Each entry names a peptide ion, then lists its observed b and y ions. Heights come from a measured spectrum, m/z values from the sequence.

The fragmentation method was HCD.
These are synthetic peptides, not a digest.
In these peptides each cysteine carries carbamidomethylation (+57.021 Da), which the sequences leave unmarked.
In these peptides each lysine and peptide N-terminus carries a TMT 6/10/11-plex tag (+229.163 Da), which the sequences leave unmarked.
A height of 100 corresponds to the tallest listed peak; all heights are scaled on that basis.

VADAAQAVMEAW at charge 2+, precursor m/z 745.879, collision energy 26
picco 205.097: 32 [y1]
picco 276.134: 50 [y2]
picco 405.177: 7 [y3]
picco 515.303: 7 [b3]
picco 536.217: 18 [y4]
picco 586.340: 7 [b4]
picco 657.377: 18 [b5]
picco 785.435: 32 [b6]
picco 856.473: 79 [b7]
picco 955.541: 100 [b8]
picco 1086.582: 21 [b9]
picco 1215.624: 18 [b10]
picco 1286.661: 7 [b11]

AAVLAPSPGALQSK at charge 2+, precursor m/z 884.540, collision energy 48
picco 301.207: 55 [b1]
picco 372.244: 100 [b2]
picco 376.276: 9 [y1]
picco 463.308: 11 [y2]
picco 471.313: 60 [b3]
picco 584.397: 19 [b4]
picco 591.366: 5 [y3]
picco 655.434: 6 [b5]
picco 704.450: 3 [y4]
picco 775.488: 1 [y5]
picco 832.509: 1 [y6]
picco 929.562: 3 [y7]

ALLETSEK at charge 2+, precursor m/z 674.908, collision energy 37
picco 301.207: 65 [b1]
picco 376.276: 100 [y1]
picco 414.291: 65 [b2]
picco 505.318: 18 [y2]
picco 527.375: 35 [b3]
picco 592.350: 24 [y3]
picco 656.418: 35 [b4]
picco 693.398: 35 [y4]
picco 757.466: 24 [b5]
picco 822.441: 41 [y5]
picco 844.498: 12 [b6]
picco 935.525: 35 [y6]
picco 973.540: 12 [b7]
picco 1048.609: 29 [y7]

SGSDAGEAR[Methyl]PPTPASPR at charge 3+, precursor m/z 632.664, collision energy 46
picco 175.119: 40 [y1]
picco 264.150: 10 [y5++]
picco 272.172: 27 [y2]
picco 317.202: 12 [b1]
picco 359.204: 8 [y3]
picco 374.224: 11 [b2]
picco 411.727: 24 [y8++]
picco 461.256: 13 [b3]
picco 527.294: 47 [y5]
picco 532.304: 23 [y10++]
picco 576.283: 88 [b4]
picco 628.341: 14 [y6]
picco 647.320: 25 [b5]
picco 660.855: 16 [y13++]
picco 685.349: 11 [b12++]
picco 704.341: 49 [b6]
picco 725.394: 45 [y7]
picco 822.447: 100 [y8]
picco 833.384: 55 [b7]
picco 904.421: 12 [b8]

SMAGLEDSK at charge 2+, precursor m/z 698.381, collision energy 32
picco 376.276: 40 [y1]
picco 463.308: 60 [y2]
picco 689.385: 100 [b5]
picco 877.483: 20 [y6]
picco 933.455: 40 [b7]

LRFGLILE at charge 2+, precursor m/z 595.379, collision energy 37
picco 148.060: 33 [y1]
picco 261.145: 52 [y2]
picco 343.254: 7 [b1]
picco 352.226: 12 [b4++]
picco 408.768: 64 [b5++]
picco 465.310: 100 [b6++]
picco 499.355: 7 [b2]
picco 521.852: 63 [b7++]
picco 703.445: 9 [b4]
picco 816.529: 79 [b5]
picco 847.504: 9 [y7]
picco 929.613: 83 [b6]
picco 1042.698: 4 [b7]

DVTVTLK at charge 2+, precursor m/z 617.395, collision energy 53
picco 345.197: 100 [b1]
picco 376.276: 20 [y1]
picco 444.266: 31 [b2]
picco 489.360: 8 [y2]
picco 545.313: 34 [b3]
picco 590.407: 6 [y3]
picco 644.382: 9 [b4]
picco 745.429: 3 [b5]

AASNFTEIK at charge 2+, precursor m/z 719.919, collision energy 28
picco 301.207: 62 [b1]
picco 372.244: 56 [b2]
picco 376.276: 100 [y1]
picco 459.276: 26 [b3]
picco 489.360: 77 [y2]
picco 573.319: 36 [b4]
picco 618.402: 24 [y3]
picco 821.435: 20 [b6]
picco 866.518: 31 [y5]
picco 950.478: 66 [b7]
picco 980.561: 22 [y6]
picco 1063.562: 51 [b8]
picco 1067.593: 40 [y7]
picco 1138.631: 48 [y8]

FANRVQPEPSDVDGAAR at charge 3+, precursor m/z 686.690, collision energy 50
picco 175.119: 99 [y1]
picco 246.156: 7 [y2]
picco 359.714: 10 [b4++]
picco 374.215: 100 [y4]
picco 377.239: 28 [b1]
picco 409.248: 3 [b5++]
picco 448.276: 28 [b2]
picco 473.277: 10 [b6++]
picco 489.242: 7 [y5]
picco 562.319: 22 [b3]
picco 586.325: 13 [b8++]
picco 588.310: 24 [y6]
picco 735.881: 13 [b11++]
picco 790.369: 6 [y8]
picco 817.488: 4 [b5]
picco 887.422: 14 [y9]
picco 1113.517: 4 [y11]
picco 1171.642: 3 [b8]

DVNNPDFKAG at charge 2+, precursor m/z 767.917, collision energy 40
picco 345.197: 100 [b1]
picco 444.266: 28 [b2]
picco 504.334: 20 [y3]
picco 558.308: 37 [b3]
picco 651.403: 45 [y4]
picco 672.351: 38 [b4]
picco 694.882: 7 [b8++]
picco 766.430: 4 [y5]
picco 769.404: 5 [b5]
picco 863.482: 31 [y6]
picco 884.431: 24 [b6]
picco 977.525: 4 [y7]
picco 1031.500: 6 [b7]
picco 1091.568: 4 [y8]
picco 1190.637: 3 [y9]

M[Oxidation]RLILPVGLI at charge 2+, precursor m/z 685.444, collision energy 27
picco 132.102: 4 [y1]
picco 245.186: 6 [y2]
picco 302.207: 3 [y3]
picco 377.206: 1 [b1]
picco 436.783: 8 [b5++]
picco 485.309: 6 [b6++]
picco 498.329: 22 [y5]
picco 534.844: 26 [b7++]
picco 563.354: 23 [b8++]
picco 611.413: 6 [y6]
picco 619.896: 100 [b9++]
picco 759.475: 4 [b4]
picco 872.559: 13 [b5]
picco 1068.680: 4 [b7]
picco 1125.702: 3 [b8]
picco 1238.786: 1 [b9]

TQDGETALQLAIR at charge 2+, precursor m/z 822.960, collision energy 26
picco 175.119: 30 [y1]
picco 288.203: 3 [y2]
picco 331.218: 18 [b1]
picco 359.240: 4 [y3]
picco 459.276: 10 [b2]
picco 472.324: 4 [y4]
picco 574.303: 100 [b3]
picco 600.383: 5 [y5]
picco 631.325: 3 [b4]
picco 760.367: 14 [b5]
picco 784.504: 5 [y7]
picco 861.415: 6 [b6]
picco 885.552: 15 [y8]
picco 932.452: 14 [b7]
picco 1014.594: 3 [y9]
picco 1045.536: 10 [b8]
picco 1071.616: 80 [y10]
picco 1173.595: 10 [b9]
picco 1186.643: 11 [y11]
picco 1286.679: 7 [b10]
picco 1314.701: 13 [y12]
picco 1357.716: 9 [b11]
picco 1470.800: 11 [b12]

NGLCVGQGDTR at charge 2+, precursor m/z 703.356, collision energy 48
picco 175.119: 53 [y1]
picco 276.167: 100 [y2]
picco 344.213: 18 [b1]
picco 391.194: 2 [y3]
picco 401.235: 25 [b2]
picco 514.319: 21 [b3]
picco 633.295: 3 [y6]
picco 674.349: 17 [b4]
picco 773.418: 2 [b5]
picco 830.439: 2 [b6]
picco 892.394: 1 [y8]
picco 1062.500: 1 [y10]

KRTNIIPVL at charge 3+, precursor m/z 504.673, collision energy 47
picco 132.102: 12 [y1]
picco 231.170: 4 [y2]
picco 294.218: 1 [b1++]
picco 328.223: 3 [y3]
picco 372.268: 4 [b2++]
picco 422.792: 4 [b3++]
picco 479.814: 100 [b4++]
picco 536.356: 37 [b5++]
picco 587.428: 1 [b1]
picco 592.898: 5 [b6++]
picco 641.424: 2 [b7++]
picco 958.620: 2 [b4]
picco 1071.704: 1 [b5]